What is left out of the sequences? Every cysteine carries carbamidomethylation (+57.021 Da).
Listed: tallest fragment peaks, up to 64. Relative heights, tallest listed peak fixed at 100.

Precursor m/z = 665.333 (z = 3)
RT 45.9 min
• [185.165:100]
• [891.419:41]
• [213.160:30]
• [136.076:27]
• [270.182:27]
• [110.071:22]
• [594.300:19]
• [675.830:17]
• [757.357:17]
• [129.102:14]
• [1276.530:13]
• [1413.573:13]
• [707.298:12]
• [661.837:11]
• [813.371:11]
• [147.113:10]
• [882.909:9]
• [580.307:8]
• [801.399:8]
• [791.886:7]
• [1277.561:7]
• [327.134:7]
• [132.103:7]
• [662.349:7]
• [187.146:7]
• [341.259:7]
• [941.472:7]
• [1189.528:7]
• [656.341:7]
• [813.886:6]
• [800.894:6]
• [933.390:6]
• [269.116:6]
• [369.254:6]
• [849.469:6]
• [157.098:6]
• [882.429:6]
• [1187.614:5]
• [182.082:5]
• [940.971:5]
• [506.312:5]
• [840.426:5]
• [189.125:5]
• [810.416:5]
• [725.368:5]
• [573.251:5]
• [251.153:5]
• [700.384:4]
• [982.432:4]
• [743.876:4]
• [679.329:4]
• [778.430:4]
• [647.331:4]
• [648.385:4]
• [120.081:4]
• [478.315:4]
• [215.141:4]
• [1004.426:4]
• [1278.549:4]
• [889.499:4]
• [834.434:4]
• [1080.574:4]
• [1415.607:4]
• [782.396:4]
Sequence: LVGVLVHSGQASGGHYYSY, confident, 99%
PTMs: none | Theoretical neutral mass: 1992.9694 Da | Share of listed intensity explained: 60% | Backbone bonds with an ion: 11 of 18 | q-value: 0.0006 | Residues the ladder does not order: L5-V6, S8-Q10, S12-H15
Matched peaks: 110.071 is imm(H) | 129.102 is int(VG-CO) | 136.076 is imm(Y) | 157.098 is int(VG) | 182.082 is y1 | 185.165 is a2 | 213.160 is b2 | 269.116 is y2 | 270.182 is b3 | 327.134 is int(YY) | 341.259 is a4 | 369.254 is b4 | 700.384 is b15^2 | 707.298 is y13^2 | 813.371 is y15^2 | 882.429 is y17-H2O^2 | 882.909 is y17-NH3^2 | 891.419 is y17^2 | 933.390 is y8 | 940.971 is y18^2 | 941.472 is y18^2+i | 1004.426 is y9 | 1276.530 is y12 | 1413.573 is y13

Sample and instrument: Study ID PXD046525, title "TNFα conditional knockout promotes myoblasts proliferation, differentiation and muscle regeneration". Taxon: Mus musculus. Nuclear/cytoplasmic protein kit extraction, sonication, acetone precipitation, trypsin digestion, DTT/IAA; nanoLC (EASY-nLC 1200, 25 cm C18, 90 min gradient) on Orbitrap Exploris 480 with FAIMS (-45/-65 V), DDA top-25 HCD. Digestion: trypsin. Instrument: Orbitrap Exploris 480, HCD.